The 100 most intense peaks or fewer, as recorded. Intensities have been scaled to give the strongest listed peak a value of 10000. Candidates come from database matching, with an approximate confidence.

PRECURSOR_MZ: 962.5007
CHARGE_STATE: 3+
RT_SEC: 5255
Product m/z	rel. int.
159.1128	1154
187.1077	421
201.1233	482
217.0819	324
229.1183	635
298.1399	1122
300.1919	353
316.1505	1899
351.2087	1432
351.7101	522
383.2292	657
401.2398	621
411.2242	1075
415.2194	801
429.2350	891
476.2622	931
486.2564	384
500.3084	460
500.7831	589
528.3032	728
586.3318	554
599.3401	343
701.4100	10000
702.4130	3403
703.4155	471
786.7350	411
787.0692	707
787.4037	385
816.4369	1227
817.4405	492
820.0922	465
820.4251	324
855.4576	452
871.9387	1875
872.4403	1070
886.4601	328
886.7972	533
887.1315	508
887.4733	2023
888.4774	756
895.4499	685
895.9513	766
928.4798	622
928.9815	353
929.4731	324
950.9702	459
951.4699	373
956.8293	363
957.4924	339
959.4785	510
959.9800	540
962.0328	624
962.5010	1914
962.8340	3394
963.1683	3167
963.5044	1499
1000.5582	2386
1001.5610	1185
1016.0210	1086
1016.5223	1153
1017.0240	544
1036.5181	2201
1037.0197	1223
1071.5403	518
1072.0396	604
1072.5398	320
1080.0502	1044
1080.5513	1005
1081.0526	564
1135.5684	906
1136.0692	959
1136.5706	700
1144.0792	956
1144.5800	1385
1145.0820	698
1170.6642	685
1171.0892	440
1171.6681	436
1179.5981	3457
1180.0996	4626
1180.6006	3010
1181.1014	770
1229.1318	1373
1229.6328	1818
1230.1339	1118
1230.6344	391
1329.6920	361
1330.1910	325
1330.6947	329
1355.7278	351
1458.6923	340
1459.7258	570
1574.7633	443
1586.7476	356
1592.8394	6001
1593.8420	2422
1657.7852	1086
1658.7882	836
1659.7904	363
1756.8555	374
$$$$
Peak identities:
201.1233	a2
229.1183	b2
298.1399	b3-H2O
300.1919	int(SLV)
316.1505	b3
351.2087	y6^2
351.7101	y6^2 13C
401.2398	a4
411.2242	b4-H2O
415.2194	int(DSLV)
429.2350	b4
476.2622	y4
500.3084	a5
500.7831	y9^2
528.3032	b5
599.3401	b6
701.4100	y6
702.4130	y6 13C
703.4155	y6 13C2
816.4369	y7
817.4405	y7 13C
855.4576	b8
886.4601	y24^3
886.7972	y24^3 13C
887.1315	y24^3 13C2
887.4733	y8
888.4774	y8 13C
895.4499	y16^2
895.9513	y16^2 13C
950.9702	y17-NH3^2
951.4699	y17-NH3^2 13C
956.8293	precursor-NH3^3
959.4785	y17^2
959.9800	y17^2 13C
962.5010	precursor^3
962.8340	precursor^3 13C
963.1683	precursor^3 13C2
963.5044	precursor^3 13C3
1000.5582	y9
1001.5610	y9 13C
1016.0210	y18^2
1016.5223	y18^2 13C
1017.0240	y18^2 13C2
1071.5403	y19-NH3^2
1072.0396	y19-NH3^2 13C
1072.5398	y19-NH3^2 13C2
1080.0502	y19^2
1080.5513	y19^2 13C
1081.0526	y19^2 13C2
1135.5684	y20-NH3^2
1136.0692	y20-NH3^2 13C
1136.5706	y20-NH3^2 13C2
1144.0792	y20^2
1144.5800	y20^2 13C
1145.0820	y20^2 13C2
1170.6642	y11
1171.0892	y21-NH3^2
1171.6681	y11 13C
1179.5981	y21^2
1180.0996	y21^2 13C
1180.6006	y21^2 13C2
1181.1014	y21^2 13C3
1229.1318	y22^2
1229.6328	y22^2 13C
1230.1339	y22^2 13C2
1230.6344	y22^2 13C3
1459.7258	y13
1574.7633	y14
Peptide matches:
1) LDSLVAQQLQSKN(deam)EC(cam)GILADPKGPFR (firm)
Mods: deamidation on N13 and carbamidomethylation on C15
Monoisotopic mass: 2884.4753 Da
Intensity explained: 75%
Cleavages seen: 17 of 25
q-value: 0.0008
From protein: IgGFc-binding protein (FCGBP, Q9Y6R7)
Position in protein: 1051-1076
Taxon: Homo sapiens
Observed mass: 2884.480 Da
Order not fixed by the main ion series: L1-D2, S11-K12, E14-C15, G16-I17, P21-K22, G23-R26

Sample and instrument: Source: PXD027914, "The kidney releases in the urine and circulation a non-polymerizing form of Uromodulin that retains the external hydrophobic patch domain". The sample was obtained from Homo sapiens. The proteins had been digested by trypsin. Fragmentation mode: HCD.